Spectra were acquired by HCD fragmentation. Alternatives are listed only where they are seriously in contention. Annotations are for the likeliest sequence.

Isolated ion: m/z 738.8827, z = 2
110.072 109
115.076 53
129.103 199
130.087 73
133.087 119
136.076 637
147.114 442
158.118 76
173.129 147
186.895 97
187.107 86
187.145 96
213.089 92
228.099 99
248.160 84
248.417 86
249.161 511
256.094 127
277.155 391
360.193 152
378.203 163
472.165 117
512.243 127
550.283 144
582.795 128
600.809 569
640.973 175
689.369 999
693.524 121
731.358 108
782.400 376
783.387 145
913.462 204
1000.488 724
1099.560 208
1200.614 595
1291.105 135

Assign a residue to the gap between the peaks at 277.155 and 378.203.
gap=101.048; residue=threonine (T); residue mass=101.048

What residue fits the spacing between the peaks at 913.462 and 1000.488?
The match is serine (S): gap 87.026, residue mass 87.032.

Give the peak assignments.
y1 +K (147.114), y6 (689.369), y8 +SH (913.462), y9 +S (1000.488), y10 +V (1099.560), y10^2+ (550.283), y11 +T (1200.614), y11^2+ (600.809), b2 +YL (277.155), b3 +T (378.203), y1-H2O (129.103), y1-NH3 (130.087), b3-H2O (360.193), a2 (249.161), int(VS) (187.107), imm H (110.072), imm Y (136.076)

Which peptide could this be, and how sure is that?
YLTVSSHPNSLMK
P(correct): 99%
Alternatives: none

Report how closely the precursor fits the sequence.
From the calculated m/z, 738.8794, an error of +4.5 ppm follows.

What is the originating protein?
Serine/threonine-protein kinase PLK1 (PLK1, P53350), residues 462 to 474.

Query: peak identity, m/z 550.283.
The ion at m/z 550.283 is y10^2+, corresponding to the last 10 residues (VSSHPNSLMK), charge 2+.

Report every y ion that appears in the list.
y1, y6, y8, y9, y10 and y11.